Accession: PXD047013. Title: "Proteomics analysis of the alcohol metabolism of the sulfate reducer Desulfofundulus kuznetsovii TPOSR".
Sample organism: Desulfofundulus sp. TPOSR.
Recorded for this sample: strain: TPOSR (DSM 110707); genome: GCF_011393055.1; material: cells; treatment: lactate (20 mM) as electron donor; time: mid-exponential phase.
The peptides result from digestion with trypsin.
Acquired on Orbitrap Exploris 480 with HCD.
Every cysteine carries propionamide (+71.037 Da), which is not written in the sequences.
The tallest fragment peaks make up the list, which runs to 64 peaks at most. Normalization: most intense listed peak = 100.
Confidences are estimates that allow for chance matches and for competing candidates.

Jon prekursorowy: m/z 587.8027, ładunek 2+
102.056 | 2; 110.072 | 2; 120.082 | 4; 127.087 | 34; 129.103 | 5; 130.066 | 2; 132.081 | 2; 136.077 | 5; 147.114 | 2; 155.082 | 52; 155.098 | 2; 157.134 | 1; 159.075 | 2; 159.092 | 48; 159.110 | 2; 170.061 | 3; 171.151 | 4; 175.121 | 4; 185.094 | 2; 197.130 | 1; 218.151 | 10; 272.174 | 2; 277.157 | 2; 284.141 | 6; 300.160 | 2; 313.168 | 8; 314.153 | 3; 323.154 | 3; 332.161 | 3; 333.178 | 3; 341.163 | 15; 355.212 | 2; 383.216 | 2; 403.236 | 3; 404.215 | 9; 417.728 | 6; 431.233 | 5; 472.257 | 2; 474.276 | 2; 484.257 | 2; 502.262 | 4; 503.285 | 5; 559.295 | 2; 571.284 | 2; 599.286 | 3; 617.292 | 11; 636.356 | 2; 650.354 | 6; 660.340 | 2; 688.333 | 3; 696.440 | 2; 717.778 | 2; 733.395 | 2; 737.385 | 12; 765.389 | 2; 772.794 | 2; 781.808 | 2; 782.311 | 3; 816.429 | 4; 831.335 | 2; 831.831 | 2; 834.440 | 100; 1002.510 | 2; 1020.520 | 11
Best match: GPWPSFVADAK (confident, 99%)
Elemental formula: C56H79N13O15 | Calculated mass: 1173.5819 Da | Mass error: +7.6 ppm | Matched intensity: 82% | Cleavages seen: 10 of 10 | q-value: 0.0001 | Measured neutral mass: 1173.591 Da
Labelled peaks:
120.082 → imm F
127.087 → a2
129.103 → y1-H2O
147.114 → y1
155.082 → b2
159.092 → imm W
185.094 → PS internal
218.151 → y2
284.141 → PW internal
313.168 → a3
314.153 → PSF-H2O internal
323.154 → b3-H2O
332.161 → PSF internal
333.178 → y3
341.163 → b3
404.215 → y4
417.728 → y8²⁺
431.233 → PSFV internal
503.285 → y5
559.295 → y10²⁺
617.292 → PSFVAD internal
650.354 → y6
737.385 → y7
816.429 → y8-H2O
834.440 → y8
1002.510 → y9-H2O
1020.520 → y9